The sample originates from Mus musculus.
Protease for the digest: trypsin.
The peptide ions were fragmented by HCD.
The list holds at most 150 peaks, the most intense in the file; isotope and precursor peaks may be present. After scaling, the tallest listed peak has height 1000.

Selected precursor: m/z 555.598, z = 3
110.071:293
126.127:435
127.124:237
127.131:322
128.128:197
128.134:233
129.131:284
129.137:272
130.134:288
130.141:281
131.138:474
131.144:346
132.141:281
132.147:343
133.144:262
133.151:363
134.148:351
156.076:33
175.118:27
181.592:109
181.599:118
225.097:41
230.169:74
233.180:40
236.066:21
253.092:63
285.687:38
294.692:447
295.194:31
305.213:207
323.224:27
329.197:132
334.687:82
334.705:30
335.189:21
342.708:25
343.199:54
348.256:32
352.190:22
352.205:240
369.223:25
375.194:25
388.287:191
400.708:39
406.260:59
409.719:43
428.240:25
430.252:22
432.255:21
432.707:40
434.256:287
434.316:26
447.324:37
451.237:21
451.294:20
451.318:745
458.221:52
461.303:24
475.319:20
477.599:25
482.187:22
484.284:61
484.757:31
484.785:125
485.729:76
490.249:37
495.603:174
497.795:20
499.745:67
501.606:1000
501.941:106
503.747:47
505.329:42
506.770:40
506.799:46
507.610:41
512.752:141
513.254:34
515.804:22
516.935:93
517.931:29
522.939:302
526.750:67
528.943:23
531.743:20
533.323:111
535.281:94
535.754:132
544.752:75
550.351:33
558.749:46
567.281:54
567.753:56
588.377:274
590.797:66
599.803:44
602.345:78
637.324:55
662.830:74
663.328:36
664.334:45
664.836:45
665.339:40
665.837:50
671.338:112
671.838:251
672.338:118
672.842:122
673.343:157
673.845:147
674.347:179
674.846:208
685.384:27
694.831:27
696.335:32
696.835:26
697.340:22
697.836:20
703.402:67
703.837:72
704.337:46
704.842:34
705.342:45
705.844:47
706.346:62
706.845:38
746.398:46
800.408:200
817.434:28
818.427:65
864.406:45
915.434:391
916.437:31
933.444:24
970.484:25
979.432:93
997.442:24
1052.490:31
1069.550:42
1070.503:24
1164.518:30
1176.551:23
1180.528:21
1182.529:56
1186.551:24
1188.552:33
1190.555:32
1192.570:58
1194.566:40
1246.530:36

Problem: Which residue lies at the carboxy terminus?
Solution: Lysine, i.e. K.

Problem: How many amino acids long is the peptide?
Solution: Its length is 8 residues.

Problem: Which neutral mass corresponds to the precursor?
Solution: 1663.772 Da, which is the difference m/z − 1.00728 multiplied by 3.

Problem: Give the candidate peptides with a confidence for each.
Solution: [+304.2071]-EVS[+79.9663]M[+15.9949]DDHK[+304.2071], probability 99%

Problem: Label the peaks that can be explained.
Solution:
451.318 → y1
131.138 → reporter ion
294.692 → y2(2+)
126.127 → reporter ion
133.151 → reporter ion
134.148 → reporter ion
131.144 → reporter ion
132.147 → reporter ion
127.131 → reporter ion
522.939 → p-H3PO4(3+)
110.071 → imm(H)
130.134 → reporter ion
434.256 → b1
129.131 → reporter ion
132.141 → reporter ion
130.141 → reporter ion
588.377 → y2
129.137 → reporter ion
133.144 → reporter ion
352.205 → y3(2+)
127.124 → reporter ion
128.134 → reporter ion
305.213 → cleaved tag
128.128 → reporter ion
533.323 → b2
979.432 → b6-H3PO4
602.345 → b3-H3PO4
703.402 → y3
818.427 → y4
406.260 → a1
567.281 → y7-H3PO4(2+)
343.199 → y3-H2O(2+)
558.749 → b7-H3PO4(2+)
864.406 → b5-H3PO4
409.719 → y4(2+)
505.329 → a2
295.194 → y2(2+) isotope